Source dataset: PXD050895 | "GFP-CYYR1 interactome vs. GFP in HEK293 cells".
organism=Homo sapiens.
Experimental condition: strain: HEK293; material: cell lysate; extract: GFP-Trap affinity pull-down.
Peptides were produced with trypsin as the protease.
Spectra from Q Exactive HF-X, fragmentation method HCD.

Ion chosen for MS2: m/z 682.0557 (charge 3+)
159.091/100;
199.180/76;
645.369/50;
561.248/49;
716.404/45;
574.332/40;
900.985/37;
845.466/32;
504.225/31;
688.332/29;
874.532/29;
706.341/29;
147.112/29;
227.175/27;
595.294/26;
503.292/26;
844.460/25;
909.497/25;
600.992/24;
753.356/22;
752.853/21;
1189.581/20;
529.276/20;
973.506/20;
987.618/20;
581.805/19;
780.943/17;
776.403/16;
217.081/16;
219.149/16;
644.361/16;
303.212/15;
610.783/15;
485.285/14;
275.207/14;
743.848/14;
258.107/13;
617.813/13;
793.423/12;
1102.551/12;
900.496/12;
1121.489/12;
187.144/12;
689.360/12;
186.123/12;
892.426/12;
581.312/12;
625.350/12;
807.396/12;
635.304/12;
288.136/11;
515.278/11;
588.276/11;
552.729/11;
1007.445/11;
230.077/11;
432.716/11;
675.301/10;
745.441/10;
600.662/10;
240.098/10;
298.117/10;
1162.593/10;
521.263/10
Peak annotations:
147.112 y1
275.207 y2
874.532 y8
987.618 y9
780.943 y14++
845.466 y15++
909.497 y16++
644.361 y17+++
227.175 b2
807.396 b7
529.276 b9++
793.423 b14++
900.496 y16-H2O++
900.985 y16-NH3++
199.180 a2
Interpretation: LLQEAHDLHLSSLQLAKK [99%]
Theoretical neutral mass: 2043.1477 Da | Mass error: -1.2 ppm | Intensity explained: 28% | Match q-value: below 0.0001 | Source protein: Amyloid protein-binding protein 2 (APPBP2, Q92624) | Protein positions: 402-419 | Protein's organism: Homo sapiens | Observed mass: 2043.145 Da
Likely co-fragmented peptide: VFHHNAWDNVEWSEEQAAAAERK/4 at m/z 681.82, with y2 303.212, y4 503.292, b4 521.263, y5 574.332, b5 635.304, y6 645.369, b6 706.341, y7 716.404, y8 844.460, y9 973.506, b8 1007.445, y10 1102.551, b9 1121.489, y11 1189.581